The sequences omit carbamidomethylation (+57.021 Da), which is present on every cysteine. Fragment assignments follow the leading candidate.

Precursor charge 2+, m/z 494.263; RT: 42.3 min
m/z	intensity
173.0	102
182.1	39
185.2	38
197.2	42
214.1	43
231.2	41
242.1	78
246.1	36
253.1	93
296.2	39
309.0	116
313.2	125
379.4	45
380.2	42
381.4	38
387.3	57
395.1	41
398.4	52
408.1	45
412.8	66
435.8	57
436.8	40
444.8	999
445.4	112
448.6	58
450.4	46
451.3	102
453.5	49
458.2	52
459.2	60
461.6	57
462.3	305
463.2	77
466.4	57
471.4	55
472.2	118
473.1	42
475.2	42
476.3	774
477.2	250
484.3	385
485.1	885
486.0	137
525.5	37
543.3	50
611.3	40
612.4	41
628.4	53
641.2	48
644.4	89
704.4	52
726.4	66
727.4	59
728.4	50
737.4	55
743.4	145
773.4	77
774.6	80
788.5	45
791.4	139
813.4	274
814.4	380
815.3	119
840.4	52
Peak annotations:
ion	m/z
y5+	543.3
y6+	644.4
y7+	791.4
y8++	444.8
b2+	197.2
y7-H2O+	773.4
a8+	813.4
p-H2O++	485.1
Potential peptides:
  VPM(ox)TPEGLK, probability 95%
Modifications: oxidation on M3
Chemical formula: C43H74N10O14S
Calculated monoisotopic mass: 986.5107 Da
Matched intensity: 32%
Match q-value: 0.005
Protein match: Probable transaldolase (tal, A0A7V9Z5J5)
Protein's organism: Thermaerobacillus caldiproteolyticus

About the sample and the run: The sample was obtained from Thermaerobacillus caldiproteolyticus. Experimental condition: strain: 1A02591; material: culture supernatant (secretome); medium: casein medium (0.3% casein, 0.2% yeast extract, artificial seawater, pH 7.5); time: 12 h growth at 55°C; extract: TCA/acetone precipitated proteins, trypsin digest; genome: JAEILW000000000. Enzyme used for proteolysis: trypsin. MS instrument: LTQ Orbitrap Elite | fragmentation: CID. Low-resolution MS/MS; allow 0.5 m/z on fragment masses.